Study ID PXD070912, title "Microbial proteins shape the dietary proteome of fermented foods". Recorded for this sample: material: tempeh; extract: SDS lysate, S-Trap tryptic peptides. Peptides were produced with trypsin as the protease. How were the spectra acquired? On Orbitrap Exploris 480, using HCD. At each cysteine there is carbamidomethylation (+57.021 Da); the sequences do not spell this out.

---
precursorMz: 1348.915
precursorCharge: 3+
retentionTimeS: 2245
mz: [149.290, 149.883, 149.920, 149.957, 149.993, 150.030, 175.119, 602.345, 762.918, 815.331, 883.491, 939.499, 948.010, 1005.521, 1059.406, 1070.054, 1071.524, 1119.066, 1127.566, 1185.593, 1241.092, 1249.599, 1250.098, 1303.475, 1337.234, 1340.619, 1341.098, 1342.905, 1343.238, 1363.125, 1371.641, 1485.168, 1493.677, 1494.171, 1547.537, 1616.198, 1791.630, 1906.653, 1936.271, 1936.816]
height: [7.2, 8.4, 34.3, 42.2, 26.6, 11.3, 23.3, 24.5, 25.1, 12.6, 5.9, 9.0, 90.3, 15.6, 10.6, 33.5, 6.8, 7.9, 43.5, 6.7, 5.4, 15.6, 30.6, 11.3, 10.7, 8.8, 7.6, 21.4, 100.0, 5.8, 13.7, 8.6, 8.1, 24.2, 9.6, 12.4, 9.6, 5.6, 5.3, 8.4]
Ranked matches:
- WQEQQDEDEDEDEDDEDEQIPSHP(+15.99)PRRPSHGKR	outside chance
- WQEQQDEDEDEDEDDEDEQIPSHPP(+15.99)RRPSHGKR	outside chance
- WQEQQDEDEDEDEDDEDEQIPSHPPRRP(+15.99)SHGKR	outside chance
- WQEQQDEDEDEDEDDEDEQIPSHPPRRPSH(+15.99)GKR	outside chance
Positional isomers that this scan does not fully resolve.
Peak labels for the first candidate:
mz,ion
175.119,y1 +R
602.345,y10²⁺
762.918,y13²⁺ +PSH
883.491,y15²⁺ +QI
948.010,y16²⁺ +E
1005.521,y17²⁺ +D
1070.054,y18²⁺ +E
1127.566,y19²⁺ +D
1249.599,y21²⁺ +ED
1371.641,y23²⁺ +ED
1493.677,y25²⁺ +ED
815.331,b6
1059.406,b8 +ED
1303.475,b10 +ED
1547.537,b12 +ED
1791.630,b14 +ED
1906.653,b15 +D
939.499,y16-NH3²⁺
1119.066,y19-NH3²⁺
1241.092,y21-NH3²⁺
1363.125,y23-NH3²⁺
1485.168,y25-NH3²⁺
1342.905,p-H2O³⁺
1343.238,p-NH3³⁺
1250.098,y21²⁺ iso1
1494.171,y25²⁺ iso1